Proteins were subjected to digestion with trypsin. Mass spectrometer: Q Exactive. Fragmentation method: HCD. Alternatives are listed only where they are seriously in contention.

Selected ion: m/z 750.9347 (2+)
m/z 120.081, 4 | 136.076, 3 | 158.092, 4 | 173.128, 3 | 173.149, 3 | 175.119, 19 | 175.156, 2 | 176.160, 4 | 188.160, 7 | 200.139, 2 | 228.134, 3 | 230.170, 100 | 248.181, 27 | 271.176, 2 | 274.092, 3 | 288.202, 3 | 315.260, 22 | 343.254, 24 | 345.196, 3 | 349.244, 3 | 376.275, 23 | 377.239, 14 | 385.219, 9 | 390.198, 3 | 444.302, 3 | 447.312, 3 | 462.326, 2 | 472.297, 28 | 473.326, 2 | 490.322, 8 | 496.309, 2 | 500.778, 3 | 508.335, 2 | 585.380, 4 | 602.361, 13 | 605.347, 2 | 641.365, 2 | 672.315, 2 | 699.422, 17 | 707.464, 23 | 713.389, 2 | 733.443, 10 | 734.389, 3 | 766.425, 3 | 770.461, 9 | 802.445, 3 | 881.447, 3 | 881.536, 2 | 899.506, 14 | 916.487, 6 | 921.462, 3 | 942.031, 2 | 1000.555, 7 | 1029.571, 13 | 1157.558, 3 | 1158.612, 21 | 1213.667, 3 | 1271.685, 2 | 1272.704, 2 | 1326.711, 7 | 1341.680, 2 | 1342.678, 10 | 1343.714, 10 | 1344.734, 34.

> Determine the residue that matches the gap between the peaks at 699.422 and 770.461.
The peaks are 71.039 apart, matching alanine (A) with residue mass 71.037.

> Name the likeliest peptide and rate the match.
[TMT6plex]-IELNAETVNLR, probability 0.99

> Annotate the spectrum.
{"158.09": "y1-NH3", "175.12": "y1", "230.17": "tag ion", "271.18": "y2-NH3", "288.20": "y2", "315.26": "a1", "343.25": "b1", "385.22": "y3-NH3", "444.30": "a2", "472.30": "b2", "585.38": "b3", "602.36": "y5", "699.42": "b4", "713.39": "y6-H2O", "770.46": "b5", "802.45": "y7", "899.51": "b6", "916.49": "y8", "1000.56": "b7", "1029.57": "y9", "1158.61": "y10", "1213.67": "b9"}

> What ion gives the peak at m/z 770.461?
m/z 770.461 represents b5, namely the first 5 residues (IELNA), charge 1+.

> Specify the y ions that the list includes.
y1, y2, y5, y7, y8, y9 and y10.